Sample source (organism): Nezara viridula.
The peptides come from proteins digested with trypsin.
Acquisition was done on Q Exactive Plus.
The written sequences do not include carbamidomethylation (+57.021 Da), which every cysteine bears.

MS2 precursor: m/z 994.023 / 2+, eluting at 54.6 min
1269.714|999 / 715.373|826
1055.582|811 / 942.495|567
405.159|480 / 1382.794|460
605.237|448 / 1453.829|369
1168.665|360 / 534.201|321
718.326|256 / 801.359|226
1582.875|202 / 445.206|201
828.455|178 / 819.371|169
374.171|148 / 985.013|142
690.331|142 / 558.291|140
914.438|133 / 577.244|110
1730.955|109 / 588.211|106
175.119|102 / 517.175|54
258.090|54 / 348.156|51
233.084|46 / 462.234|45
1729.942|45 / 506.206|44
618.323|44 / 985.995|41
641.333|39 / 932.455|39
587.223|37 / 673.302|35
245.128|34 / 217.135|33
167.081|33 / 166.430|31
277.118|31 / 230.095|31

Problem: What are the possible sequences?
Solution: CPFEAITIINLPSNLER [very strong, 99%]

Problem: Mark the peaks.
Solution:
y1 175.119
a2 230.095
int(PF) 245.128
b2 258.090
int(FE) 277.118
int(FEA) 348.156
int(PFE) 374.171
b3 405.159
int(PFEA) 445.206
a4 506.206
b4 534.201
int(PFEAI) 558.291
a5 577.244
b5-H2O 587.223
b5 605.237
y5 618.323
a6 690.331
y6 715.373
b6 718.326
b7-H2O 801.359
b7 819.371
y7 828.455
b8-H2O 914.438
b8 932.455
y8 942.495
parent-H2O++ 985.013
y9 1055.582
y10 1168.665
y11 1269.714
y12 1382.794
y13 1453.829
y14 1582.875
y15 1729.942

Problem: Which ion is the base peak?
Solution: m/z 1269.714 represents y11, namely the last 11 residues (TIINLPSNLER), charge 1+.

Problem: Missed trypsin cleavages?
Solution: It has none.

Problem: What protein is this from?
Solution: ATP-binding cassette sub-family E member 1 (NEZAVI_LOCUS3029, A0A9P0EBN7), residues 73 to 89.

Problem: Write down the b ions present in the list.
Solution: b2, b3, b4, b5, b6, b7 and b8.